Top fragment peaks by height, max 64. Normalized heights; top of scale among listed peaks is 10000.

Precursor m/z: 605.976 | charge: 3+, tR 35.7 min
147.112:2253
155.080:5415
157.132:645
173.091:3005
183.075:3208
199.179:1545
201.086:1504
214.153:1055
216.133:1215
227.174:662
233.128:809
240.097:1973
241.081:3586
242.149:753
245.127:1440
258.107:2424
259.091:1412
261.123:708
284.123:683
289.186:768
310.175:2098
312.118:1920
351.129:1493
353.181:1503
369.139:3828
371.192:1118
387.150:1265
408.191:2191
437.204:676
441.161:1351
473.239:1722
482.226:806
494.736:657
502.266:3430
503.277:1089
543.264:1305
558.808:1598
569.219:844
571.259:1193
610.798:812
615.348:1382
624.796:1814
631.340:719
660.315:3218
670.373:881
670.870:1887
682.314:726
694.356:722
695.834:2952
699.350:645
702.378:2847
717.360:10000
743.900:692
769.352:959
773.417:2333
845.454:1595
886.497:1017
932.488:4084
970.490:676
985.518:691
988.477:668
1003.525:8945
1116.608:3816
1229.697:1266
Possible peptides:
1. EAEEQLIASKPFYYK 99%
Modified residues: none; Calculated monoisotopic mass: 1814.9091 Da; Share of listed intensity explained: 70%; Backbone bonds with an ion: 11 of 14; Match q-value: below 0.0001; From protein: S-adenosylmethionine permease SAM3 (SAM3, Q08986); Measured neutral mass: 1814.906 Da; Order not fixed by the main ion series: E1-A2, E4-Q5, P11-F12
Assignments: y1 (147.112), a2 (173.091), b2-H2O (183.075), int. LI-CO (199.179), b2 (201.086), int. QL-CO (214.153), int. SK (216.133), int. LI (227.174), int. EQ-H2O (240.097), int. EE-H2O (241.081), int. QL (242.149), int. PF (245.127), int. EQ (258.107), int. EE (259.091), y2 (310.175), b3-H2O (312.118), int. EQL-H2O (353.181), int. EEQ-H2O (369.139), int. EQL (371.192), int. EEQ (387.150), int. PFY (408.191), b4-H2O (441.161), y3 (473.239), y8++ (502.266), y9++ (558.808), b5-H2O (569.219), y10++ (615.348), y11-H2O++ (670.373), y11-NH3++ (670.870), y5 (717.360), y12++ (743.900), y6 (845.454), y7 (932.488), y8-H2O (985.518), y8 (1003.525), y9 (1116.608), y10 (1229.697)

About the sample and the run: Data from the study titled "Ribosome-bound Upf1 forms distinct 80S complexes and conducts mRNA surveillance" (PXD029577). Sample from Saccharomyces cerevisiae. Sample conditions: method: Orbitrap Fusion Lumos, C-terminal FLAG tag dataset. Protease used: trypsin.